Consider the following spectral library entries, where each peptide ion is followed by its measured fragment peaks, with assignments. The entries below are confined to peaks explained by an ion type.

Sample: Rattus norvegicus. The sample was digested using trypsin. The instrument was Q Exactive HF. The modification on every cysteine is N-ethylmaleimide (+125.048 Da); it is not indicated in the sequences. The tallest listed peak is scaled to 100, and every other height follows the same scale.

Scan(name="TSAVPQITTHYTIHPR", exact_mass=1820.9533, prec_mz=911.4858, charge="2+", peaks=[
    (136.075,3,"Y immonium"),
    (171.076,15,"b_2-H2O"),
    (175.118,16,"y_1"),
    (189.086,4,"b_2"),
    (226.118,24,"PQ internal"),
    (242.113,60,"b_3-H2O"),
    (260.123,47,"b_3"),
    (272.171,16,"y_2"),
    (331.197,19,"a_4"),
    (339.203,12,"PQI internal"),
    (359.191,6,"b_4"),
    (409.228,16,"y_3"),
    (440.252,4,"PQIT internal"),
    (619.834,6,"y_10²⁺"),
    (623.363,7,"y_5"),
    (675.352,6,"y_11-NH3²⁺"),
    (678.351,3,"PQITTH internal"),
    (683.874,3,"y_11²⁺"),
    (723.379,4,"y_12-H2O²⁺"),
    (723.883,6,"y_12-NH3²⁺"),
    (732.390,93,"y_12²⁺"),
    (786.425,12,"y_6"),
    (902.480,4,"parent-H2O²⁺"),
    (923.482,11,"y_7"),
    (1024.536,13,"y_8"),
    (1125.582,30,"y_9"),
    (1238.654,15,"y_10"),
    (1366.704,7,"y_11"),
    (1446.751,6,"y_12-NH3"),
    (1463.773,100,"y_12")
])
ID confidence: very strong